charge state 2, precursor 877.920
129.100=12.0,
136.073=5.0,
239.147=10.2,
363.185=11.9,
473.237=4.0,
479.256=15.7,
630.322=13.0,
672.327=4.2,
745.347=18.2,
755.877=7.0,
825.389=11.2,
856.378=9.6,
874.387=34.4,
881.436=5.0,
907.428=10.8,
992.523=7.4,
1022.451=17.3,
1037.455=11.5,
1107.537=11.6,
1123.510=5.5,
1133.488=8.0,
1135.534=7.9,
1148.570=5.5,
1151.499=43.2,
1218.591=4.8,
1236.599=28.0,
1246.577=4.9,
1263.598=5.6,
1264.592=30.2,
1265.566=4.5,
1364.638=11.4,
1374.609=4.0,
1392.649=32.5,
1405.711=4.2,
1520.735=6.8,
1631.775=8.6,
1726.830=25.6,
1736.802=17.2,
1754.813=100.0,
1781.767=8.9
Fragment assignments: 363.185 [y3], 881.436 [y7], 755.877 [y13 2+], 672.327 [b6], 874.387 [b8], 1037.455 [b9], 1151.499 [b10], 1264.592 [b11], 1392.649 [b12], 1520.735 [b13], 825.389 [b14 2+], 473.237 [y4-H2O], 856.378 [b8-H2O], 1133.488 [b10-H2O], 1246.577 [b11-H2O], 1374.609 [b12-H2O], 1631.775 [b14-H2O], 1364.638 [a12], 1754.813 [parent], 136.073 [Y immonium]
Peptide: EDGRTLSDYNIQKES
Match probability: 0.99
Next best: -
Modified residues: none; Elemental formula: C72H115N21O30; Monoisotopic mass: 1753.8119 Da; Bonds covered: 9 of 14; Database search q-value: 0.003; Measured neutral mass: 1753.825 Da

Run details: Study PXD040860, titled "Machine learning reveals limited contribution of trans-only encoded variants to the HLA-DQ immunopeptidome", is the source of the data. Taxon: Homo sapiens. Recorded for this sample: run type: fraction series; strain: IHW09084; material: HLA-homozygous B lymphoblastoid cells; medium: RPMI with 15% fetal bovine serum and sodium pyruvate; extract: HLA-DQ-bound peptides (SPVL3 antibody affinity eluate); fraction: RP-HPLC fraction 17. Was there a digestion step? No, the peptides were measured without protease treatment. The measurements were made on TripleTOF 5600.